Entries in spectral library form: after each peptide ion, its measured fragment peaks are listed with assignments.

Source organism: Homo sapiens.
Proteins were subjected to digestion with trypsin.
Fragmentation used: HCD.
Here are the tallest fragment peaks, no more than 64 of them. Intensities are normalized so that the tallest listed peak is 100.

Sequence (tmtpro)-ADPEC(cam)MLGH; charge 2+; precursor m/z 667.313
110.071: 57 (immonium H)
156.076: 100 (y1)
167.093: 9
175.119: 6
178.061: 3
195.087: 15 (y2-H2O)
213.085: 4 (int. DP)
213.098: 66 (y2)
227.102: 5 (int. PE)
227.747: 3
230.172: 3
233.181: 4
242.150: 3
264.084: 2 (int. C(cam)M-CO)
292.080: 2 (int. C(cam)M)
296.124: 3
305.216: 6 (cleaved tag)
326.182: 10 (y3)
332.144: 2
345.193: 2
348.258: 4 (a1)
359.190: 8
364.423: 2
373.048: 2
376.252: 11 (b1)
387.133: 12 (int. PEC(cam))
405.160: 2 (int. C(cam)ML)
419.261: 3
427.164: 2
451.320: 3
457.222: 4 (y4)
470.307: 15
490.274: 2
491.279: 80 (b2)
518.170: 4 (int. PEC(cam)M)
566.328: 2
588.332: 7 (b3)
603.259: 3
617.249: 3 (y5)
631.256: 2 (int. PEC(cam)ML)
689.379: 4 (a4)
694.201: 2
717.374: 34 (b4)
746.291: 3 (y6)
747.458: 3
786.396: 15
807.323: 2
831.174: 2
843.348: 9 (y7)
849.407: 13 (a5)
863.448: 2
864.445: 5
877.403: 24 (b5)
917.439: 4
935.201: 2
980.449: 9 (a6)
1008.444: 16 (b6)
1093.530: 2 (a7)
1121.522: 5 (b7)
1155.581: 2
1171.638: 2
1172.615: 4
1173.633: 4
1200.954: 2
Confidence in the match: 0.99

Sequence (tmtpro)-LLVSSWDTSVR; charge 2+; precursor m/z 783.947
110.071: 27
112.087: 4 (immonium R-NH3)
116.071: 4
120.081: 15
136.076: 39
158.092: 9 (y1-NH3)
159.092: 19 (immonium W)
159.113: 4 (int. VS-CO)
171.076: 5
175.119: 46 (y1)
187.108: 5 (int. VS)
230.172: 15
232.179: 6
233.181: 8
257.161: 9 (y2-NH3)
274.187: 5 (y2)
296.124: 4
302.114: 4 (int. WD)
305.216: 25 (cleaved tag)
323.226: 5
339.734: 5
344.194: 4 (y3-NH3)
361.219: 6 (y3)
388.289: 6
390.305: 20 (a1)
404.285: 4
418.246: 6
418.300: 50 (b1)
451.322: 21
462.267: 100 (y4)
531.384: 33 (b2)
560.266: 4 (y5-NH3)
577.294: 6 (y5)
630.452: 24 (b3)
646.410: 4
717.484: 12 (b4)
763.370: 5 (y6)
774.471: 6
774.939: 6 (prec-H2O^2)
775.429: 12 (prec-NH3^2)
786.506: 8 (b5-H2O)
804.517: 12 (b5)
850.403: 7 (y7)
934.496: 4
937.437: 22 (y8)
1036.504: 19 (y9)
1105.625: 15 (b7)
1149.589: 31 (y10)
1262.674: 8
1334.707: 6
1335.714: 6
1337.717: 8
1387.730: 7
1388.724: 14
1392.736: 9
1393.738: 12
1404.746: 19
1405.744: 67
1406.745: 91
1409.755: 36
1410.756: 61
1411.759: 81
1434.747: 5
1439.757: 4
Confidence in the match: 0.99